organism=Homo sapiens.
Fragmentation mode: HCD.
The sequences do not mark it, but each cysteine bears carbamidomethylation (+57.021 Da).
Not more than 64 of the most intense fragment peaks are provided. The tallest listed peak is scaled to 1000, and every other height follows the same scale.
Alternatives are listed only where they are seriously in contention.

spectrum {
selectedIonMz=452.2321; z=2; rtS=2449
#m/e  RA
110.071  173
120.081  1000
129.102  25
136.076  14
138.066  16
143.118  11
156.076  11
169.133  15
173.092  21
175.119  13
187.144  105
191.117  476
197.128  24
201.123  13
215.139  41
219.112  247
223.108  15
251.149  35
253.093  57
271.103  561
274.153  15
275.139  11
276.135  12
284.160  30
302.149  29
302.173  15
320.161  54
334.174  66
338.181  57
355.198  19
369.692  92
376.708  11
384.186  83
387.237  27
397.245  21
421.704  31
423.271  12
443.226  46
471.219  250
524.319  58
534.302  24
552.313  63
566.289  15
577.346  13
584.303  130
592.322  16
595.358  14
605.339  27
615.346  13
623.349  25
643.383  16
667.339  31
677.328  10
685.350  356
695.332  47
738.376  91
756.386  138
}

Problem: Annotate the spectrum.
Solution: [(271.103, "y2"), (384.186, "y3"), (471.219, "y4"), (584.303, "y5"), (685.350, "y6"), (756.386, "y7"), (219.112, "b2"), (320.161, "b3"), (253.093, "y2-H2O"), (566.289, "y5-H2O"), (667.339, "y6-H2O"), (334.174, "y6-H2O++"), (738.376, "y7-H2O"), (369.692, "y7-H2O++"), (302.149, "b3-H2O"), (615.346, "b6-H2O"), (376.708, "b7-H2O++"), (191.117, "a2"), (443.226, "precursor-H2O++"), (173.092, "int. AT"), (187.144, "int. TL-CO"), (197.128, "int. TL-H2O"), (201.123, "int. LS"), (215.139, "int. TL"), (251.149, "int. LH"), (338.181, "int. SLH"), (110.071, "immonium H"), (120.081, "immonium F")]

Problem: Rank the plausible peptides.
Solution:
* FATLSLHD	firm, 99%

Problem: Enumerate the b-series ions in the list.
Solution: b2 and b3.

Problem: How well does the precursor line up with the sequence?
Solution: Error -0.1 ppm vs. calculated m/z 452.2322.

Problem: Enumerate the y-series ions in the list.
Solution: y2, y3, y4, y5, y6 and y7.